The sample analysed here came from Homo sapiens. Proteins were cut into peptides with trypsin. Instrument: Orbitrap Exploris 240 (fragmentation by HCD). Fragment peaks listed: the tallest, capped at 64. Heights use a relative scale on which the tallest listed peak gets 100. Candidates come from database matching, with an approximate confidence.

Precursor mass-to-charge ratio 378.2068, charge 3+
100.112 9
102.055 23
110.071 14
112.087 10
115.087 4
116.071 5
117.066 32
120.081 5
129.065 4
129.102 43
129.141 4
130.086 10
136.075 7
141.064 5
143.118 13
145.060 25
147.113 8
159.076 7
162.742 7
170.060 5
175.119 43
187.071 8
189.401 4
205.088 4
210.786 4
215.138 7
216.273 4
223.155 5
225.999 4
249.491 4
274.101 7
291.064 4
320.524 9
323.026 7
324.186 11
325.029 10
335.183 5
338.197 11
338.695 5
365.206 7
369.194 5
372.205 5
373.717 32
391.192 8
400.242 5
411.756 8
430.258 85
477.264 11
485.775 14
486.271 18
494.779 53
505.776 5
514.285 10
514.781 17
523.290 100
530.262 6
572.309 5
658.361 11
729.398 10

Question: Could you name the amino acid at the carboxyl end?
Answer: That is arginine (R).

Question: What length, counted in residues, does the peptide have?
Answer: The peptide is 10 residues long.

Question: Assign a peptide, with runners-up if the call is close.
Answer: {"SGELAKRSER": "99%"}

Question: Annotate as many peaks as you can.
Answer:
523.290 → y9++
430.258 → y7++
494.779 → y8++
175.119 → y1
117.066 → a2
373.717 → y6++
145.060 → b2
102.055 → imm. E
486.271 → y8-NH3++
514.781 → y9-NH3++
485.775 → y8-H2O++
658.361 → y5-NH3
338.197 → y5++
729.398 → y6-NH3
112.087 → imm. R-NH3
514.285 → y9-H2O++
187.071 → internal GE
391.192 → y3
365.206 → y6-NH3++
159.076 → internal GE-CO
274.101 → b3
530.262 → y4-NH3
372.205 → p-H2O+++